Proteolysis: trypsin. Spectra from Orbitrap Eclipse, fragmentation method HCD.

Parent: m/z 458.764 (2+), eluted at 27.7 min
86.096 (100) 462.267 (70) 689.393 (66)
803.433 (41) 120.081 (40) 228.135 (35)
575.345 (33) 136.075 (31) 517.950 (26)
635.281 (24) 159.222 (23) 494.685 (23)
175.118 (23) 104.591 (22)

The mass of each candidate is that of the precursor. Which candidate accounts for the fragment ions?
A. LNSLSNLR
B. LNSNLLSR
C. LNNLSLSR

Answer: C
Matched b and y ions per candidate: 4 for A, 4 for B and 6 for C.

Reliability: near certain, 99%
Identified fragments: 175.118 = y1, 462.267 = y4, 575.345 = y5, 689.393 = y6, 803.433 = y7, 228.135 = b2, 86.096 = immonium L/I